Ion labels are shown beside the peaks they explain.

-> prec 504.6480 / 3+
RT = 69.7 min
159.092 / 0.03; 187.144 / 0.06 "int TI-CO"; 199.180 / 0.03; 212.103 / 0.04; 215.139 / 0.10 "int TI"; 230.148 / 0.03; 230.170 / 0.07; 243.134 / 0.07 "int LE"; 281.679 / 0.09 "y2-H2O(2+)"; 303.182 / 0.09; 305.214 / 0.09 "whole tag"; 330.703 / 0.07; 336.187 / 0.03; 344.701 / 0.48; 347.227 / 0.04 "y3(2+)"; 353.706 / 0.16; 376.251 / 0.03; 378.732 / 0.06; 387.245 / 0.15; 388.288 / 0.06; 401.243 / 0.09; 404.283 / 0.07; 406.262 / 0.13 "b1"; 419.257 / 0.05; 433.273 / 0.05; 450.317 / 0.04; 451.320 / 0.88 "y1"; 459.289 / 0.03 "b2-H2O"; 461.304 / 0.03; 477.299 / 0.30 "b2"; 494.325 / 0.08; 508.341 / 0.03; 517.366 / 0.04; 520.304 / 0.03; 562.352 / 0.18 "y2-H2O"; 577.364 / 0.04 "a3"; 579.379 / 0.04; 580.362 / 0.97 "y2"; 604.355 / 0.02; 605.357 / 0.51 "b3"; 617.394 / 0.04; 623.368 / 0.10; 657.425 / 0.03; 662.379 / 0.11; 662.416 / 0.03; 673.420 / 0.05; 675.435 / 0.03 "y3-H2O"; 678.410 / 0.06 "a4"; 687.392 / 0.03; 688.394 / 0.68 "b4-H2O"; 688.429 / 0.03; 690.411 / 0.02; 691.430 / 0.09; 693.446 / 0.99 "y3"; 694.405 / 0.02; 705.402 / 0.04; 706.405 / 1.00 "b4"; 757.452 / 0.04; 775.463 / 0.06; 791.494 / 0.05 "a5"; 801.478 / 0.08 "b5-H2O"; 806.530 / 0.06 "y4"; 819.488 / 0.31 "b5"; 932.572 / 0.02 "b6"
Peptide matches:
  [TMTpro]-TAQTILEK[TMTpro] [confident, 99%]
Mods: a TMTpro tag on the N-terminus and a TMTpro tag on K8 | Elemental formula: C55[13C]14H120N12[15N]4O20 | Monoisotopic mass: 1510.9216 Da | Mass error: +0.4 ppm | Matched intensity: 72% | Backbone bonds with an ion: 7 of 7 | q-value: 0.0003 | Taxon: Homo sapiens | Order not shown by the fragments: none

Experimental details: Material from Homo sapiens was analysed. The study asks how threonine and the tRNA t6A-modifying enzyme YRDC support elevated translation in glioblastoma stem cells. Proteomes of patient-derived glioblastoma stem cells grown in control or threonine-altered medium were compared using multiplexed TMTpro labelling. Proteolysis: trypsin. The fragmentation method was HCD, and the measurements were made on Orbitrap Fusion Lumos.